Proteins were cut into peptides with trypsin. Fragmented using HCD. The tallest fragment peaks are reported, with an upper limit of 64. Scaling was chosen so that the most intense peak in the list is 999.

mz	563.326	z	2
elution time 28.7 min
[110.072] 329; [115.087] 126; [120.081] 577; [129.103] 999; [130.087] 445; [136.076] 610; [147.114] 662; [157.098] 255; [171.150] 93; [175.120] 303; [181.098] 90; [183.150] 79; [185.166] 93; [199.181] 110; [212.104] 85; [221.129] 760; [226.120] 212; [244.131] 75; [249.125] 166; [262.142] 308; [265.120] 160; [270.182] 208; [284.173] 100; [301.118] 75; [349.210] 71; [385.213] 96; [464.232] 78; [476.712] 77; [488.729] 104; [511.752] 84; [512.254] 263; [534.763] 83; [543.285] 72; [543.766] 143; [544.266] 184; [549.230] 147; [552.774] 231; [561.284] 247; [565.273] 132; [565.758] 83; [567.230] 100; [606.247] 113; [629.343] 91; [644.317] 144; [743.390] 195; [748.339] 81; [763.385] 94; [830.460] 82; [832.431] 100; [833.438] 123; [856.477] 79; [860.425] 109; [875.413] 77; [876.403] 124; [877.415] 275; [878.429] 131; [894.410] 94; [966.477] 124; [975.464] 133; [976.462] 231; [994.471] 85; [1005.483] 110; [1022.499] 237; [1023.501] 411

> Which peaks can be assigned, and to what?
147.114  y1 +K
284.173  y2 +H
644.317  y6
743.390  y7 +V
856.477  y8 +I
157.098  b2 +GV
270.182  b3 +L
130.087  y1-NH3
129.103  a2
110.072  immonium H

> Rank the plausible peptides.
GVLIVSAAMHK
Match confidence: 0.99
Not ruled out: none

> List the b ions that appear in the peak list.
b2 and b3.

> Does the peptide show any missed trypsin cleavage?
Zero.

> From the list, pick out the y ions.
y1, y2, y6, y7 and y8.

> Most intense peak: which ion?
The ion at m/z 129.103 is a2, corresponding to the first 2 residues (GV), charge 1+, minus CO.